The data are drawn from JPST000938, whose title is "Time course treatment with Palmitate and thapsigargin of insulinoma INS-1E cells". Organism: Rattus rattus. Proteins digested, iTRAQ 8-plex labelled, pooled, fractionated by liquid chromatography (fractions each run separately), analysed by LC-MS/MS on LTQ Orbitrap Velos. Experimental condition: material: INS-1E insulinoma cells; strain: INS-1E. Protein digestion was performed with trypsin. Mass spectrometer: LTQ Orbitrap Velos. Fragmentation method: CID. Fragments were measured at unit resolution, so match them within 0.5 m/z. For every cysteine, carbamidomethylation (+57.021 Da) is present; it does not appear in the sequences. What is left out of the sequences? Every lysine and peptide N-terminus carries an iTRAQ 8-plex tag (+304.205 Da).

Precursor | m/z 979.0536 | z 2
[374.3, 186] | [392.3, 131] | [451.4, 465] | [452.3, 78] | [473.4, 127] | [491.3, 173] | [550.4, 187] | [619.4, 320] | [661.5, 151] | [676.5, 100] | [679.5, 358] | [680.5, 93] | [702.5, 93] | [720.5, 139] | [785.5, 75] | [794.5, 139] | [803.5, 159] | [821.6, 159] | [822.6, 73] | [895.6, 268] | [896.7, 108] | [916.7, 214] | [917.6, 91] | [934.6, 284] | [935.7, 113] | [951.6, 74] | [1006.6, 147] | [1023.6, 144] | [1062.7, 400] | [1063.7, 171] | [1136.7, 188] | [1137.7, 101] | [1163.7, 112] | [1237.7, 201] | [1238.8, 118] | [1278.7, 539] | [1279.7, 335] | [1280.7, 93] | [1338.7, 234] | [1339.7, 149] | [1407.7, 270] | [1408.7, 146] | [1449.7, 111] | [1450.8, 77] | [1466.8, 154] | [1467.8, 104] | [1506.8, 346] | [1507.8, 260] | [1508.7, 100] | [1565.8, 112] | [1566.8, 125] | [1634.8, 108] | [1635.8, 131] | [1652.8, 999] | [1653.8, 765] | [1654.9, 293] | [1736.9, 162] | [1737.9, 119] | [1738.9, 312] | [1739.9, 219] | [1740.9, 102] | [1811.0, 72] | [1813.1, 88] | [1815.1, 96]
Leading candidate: SVQTTLQTDEVK [0.99]
Elemental formula: C70[13C]14H145N21[15N]2O29; Calculated mass: 1956.0989 Da; Error: -3.2 ppm; Neutral mass: 1956.093 Da
Peak assignments: b9 at 1278.7 | y1 at 451.4 | b7 at 1062.7 | y3 at 679.5 | b11 at 1506.8 | b9 iso1 at 1279.7 | b3 at 619.4 | b6 at 934.6 | b10 at 1407.7 | y5 at 895.6 | b11 iso1 at 1507.8 | y9 at 1338.7 | b6-H2O at 916.7 | y8 at 1237.7 | y7 at 1136.7 | y2 at 550.4 | b2 at 491.3 | b7 iso1 at 1063.7 | b5 at 821.6 | b5-H2O at 803.5 | y10 at 1466.8 | y9 iso1 at 1339.7 | y6-NH3 at 1006.6 | b10 iso1 at 1408.7 | y6 at 1023.6 | y4 at 794.5 | b4 at 720.5 | b1 at 392.3 | b2-H2O at 473.4 | y11 iso1 at 1566.8 | y8 iso1 at 1238.8 | b6 iso1 at 935.7 | b8 at 1163.7 | y11 at 1565.8 | y5 iso1 at 896.7 | y10 iso1 at 1467.8 | y7 iso1 at 1137.7 | b4-H2O at 702.5 | y3 iso1 at 680.5 | b6-H2O iso1 at 917.6 | y1 iso1 at 452.3 | b5 iso1 at 822.6